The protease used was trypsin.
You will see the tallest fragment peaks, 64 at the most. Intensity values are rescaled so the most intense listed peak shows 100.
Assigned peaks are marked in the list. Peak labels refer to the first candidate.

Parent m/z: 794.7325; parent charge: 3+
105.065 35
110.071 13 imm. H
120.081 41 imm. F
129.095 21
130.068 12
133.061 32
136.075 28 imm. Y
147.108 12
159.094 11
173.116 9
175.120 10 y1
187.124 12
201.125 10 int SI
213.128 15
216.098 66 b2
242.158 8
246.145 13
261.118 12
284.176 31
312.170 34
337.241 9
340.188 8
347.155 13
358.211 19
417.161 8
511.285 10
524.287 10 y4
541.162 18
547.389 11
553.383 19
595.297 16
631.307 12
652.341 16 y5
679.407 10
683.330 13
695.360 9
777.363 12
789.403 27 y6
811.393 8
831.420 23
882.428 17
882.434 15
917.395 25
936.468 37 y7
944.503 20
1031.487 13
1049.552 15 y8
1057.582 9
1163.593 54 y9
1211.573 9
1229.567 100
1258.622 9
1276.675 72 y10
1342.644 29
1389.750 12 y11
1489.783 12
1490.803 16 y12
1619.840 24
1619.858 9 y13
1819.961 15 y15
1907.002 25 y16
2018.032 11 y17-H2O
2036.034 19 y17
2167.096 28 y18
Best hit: SQMESSIETIINIFHQYSVR
Confidence: 0.99
Modifications: none; Elemental formula: C104H164N28O34S; Theoretical neutral mass: 2381.1685 Da; Mass error: +3.0 ppm; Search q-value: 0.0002; Measured neutral mass: 2381.176 Da; Peptide ends: one end was not made by the enzyme